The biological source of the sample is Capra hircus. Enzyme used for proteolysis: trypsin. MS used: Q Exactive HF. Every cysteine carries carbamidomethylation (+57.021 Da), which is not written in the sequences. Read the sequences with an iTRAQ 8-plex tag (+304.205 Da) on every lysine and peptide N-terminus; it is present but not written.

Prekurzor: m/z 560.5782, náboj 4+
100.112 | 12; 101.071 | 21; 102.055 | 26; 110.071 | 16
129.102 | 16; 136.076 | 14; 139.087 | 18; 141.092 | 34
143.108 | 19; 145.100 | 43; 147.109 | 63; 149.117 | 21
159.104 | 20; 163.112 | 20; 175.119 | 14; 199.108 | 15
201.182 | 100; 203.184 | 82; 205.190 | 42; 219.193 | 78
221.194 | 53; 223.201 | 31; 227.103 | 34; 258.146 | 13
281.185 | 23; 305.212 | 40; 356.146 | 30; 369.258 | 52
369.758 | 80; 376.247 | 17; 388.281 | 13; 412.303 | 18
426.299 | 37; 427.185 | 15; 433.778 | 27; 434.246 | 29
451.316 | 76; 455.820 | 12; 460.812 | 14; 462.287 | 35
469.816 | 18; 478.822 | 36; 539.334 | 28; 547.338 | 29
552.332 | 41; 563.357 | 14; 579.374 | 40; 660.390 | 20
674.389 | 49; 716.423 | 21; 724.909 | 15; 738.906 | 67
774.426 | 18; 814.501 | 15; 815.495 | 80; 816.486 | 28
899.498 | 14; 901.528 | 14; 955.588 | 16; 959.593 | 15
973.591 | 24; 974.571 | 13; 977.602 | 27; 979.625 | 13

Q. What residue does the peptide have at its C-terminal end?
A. K = lysine.

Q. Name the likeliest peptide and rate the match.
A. EKGPTPEEAIQK
Confidence: 99%
Not ruled out: none close

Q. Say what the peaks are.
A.
y1 451.32
b8++ 738.91
b7++ 674.39
b5-H2O++ 552.33
y2 579.37
whole tag 305.21
b3++ 462.29
b2++ 433.78
E immonium 102.06
Q immonium 101.07
b9++ 774.43